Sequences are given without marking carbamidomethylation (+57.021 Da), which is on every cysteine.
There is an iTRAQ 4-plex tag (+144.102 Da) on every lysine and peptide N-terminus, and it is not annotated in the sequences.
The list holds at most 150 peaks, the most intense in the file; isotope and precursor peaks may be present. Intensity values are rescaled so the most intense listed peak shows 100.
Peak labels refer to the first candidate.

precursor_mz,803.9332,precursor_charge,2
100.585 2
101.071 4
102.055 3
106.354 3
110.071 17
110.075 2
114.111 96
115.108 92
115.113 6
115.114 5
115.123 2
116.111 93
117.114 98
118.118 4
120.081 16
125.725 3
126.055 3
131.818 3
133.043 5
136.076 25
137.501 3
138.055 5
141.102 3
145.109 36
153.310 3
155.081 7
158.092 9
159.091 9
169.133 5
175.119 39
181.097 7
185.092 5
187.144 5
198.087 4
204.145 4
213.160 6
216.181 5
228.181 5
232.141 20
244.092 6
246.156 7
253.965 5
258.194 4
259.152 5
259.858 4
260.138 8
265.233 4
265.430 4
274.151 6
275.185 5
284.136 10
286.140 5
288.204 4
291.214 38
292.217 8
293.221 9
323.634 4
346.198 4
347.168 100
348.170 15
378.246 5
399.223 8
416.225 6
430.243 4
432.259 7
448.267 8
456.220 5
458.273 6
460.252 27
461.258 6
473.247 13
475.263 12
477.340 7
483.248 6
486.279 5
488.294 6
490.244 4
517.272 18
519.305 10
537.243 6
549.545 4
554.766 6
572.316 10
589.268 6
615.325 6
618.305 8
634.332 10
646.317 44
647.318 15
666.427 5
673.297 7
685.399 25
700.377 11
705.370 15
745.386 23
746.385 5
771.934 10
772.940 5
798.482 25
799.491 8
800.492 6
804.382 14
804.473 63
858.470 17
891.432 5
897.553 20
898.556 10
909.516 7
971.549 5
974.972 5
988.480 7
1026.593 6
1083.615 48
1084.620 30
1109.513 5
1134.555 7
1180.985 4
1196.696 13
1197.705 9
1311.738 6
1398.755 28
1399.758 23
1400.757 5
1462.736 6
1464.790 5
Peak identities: y1 175.12, y5 537.24, b1 232.14, b2 347.17, b3 460.25, b4 517.27, b5 646.32, b6 745.39, b7 858.47, b8 971.55, y1-NH3 158.09, y4-CH4SO 416.23, y5-CH4SO 473.25, y6-CH4SO 572.32, y6-H2O 618.31, y7-CH4SO 685.40, y8-CH4SO 798.48, y9-CH4SO 897.55, y10-CH4SO 1026.59, y11-CH4SO 1083.62, y12-CH4SO 1196.70, a1 204.15, a3 432.26, parent-CH4SO²⁺ 771.93, int DIG 286.14, int IGEV 399.22, immonium E 102.06, tag ion 145.11, reporter ion 114.11, reporter ion 115.11, reporter ion 115.11, reporter ion 115.11, reporter ion 116.11, reporter ion 117.11, reporter ion isotope 118.12, b2 isotope 348.17, b3 isotope 461.26, b5 isotope 647.32, b6 isotope 746.39, y8-CH4SO isotope 799.49, y8-CH4SO 2nd isotope 800.49, y9-CH4SO isotope 898.56, y11-CH4SO isotope 1084.62, y12-CH4SO isotope 1197.71
Possible sequences:
1) SDIGEVILVGGM(ox)TR (0.99)
Chemical formula: C65[13C]3H119N18[15N]O23S
Monoisotopic mass: 1605.8518 Da
Intensity explained: 62%
Cleavages seen: 10 of 13
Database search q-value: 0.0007
From protein: Stress-70 protein, mitochondrial (Hspa9, P38647)
Location: 378-391
Order not fixed by the main ion series: G10-T13

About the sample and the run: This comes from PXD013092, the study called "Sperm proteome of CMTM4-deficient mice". The sample originates from Mus musculus. The sample: material: sperm; itraq mix: Cmtm4 knockout and wild type. Proteins were subjected to digestion with trypsin. The measurements were made on Q Exactive.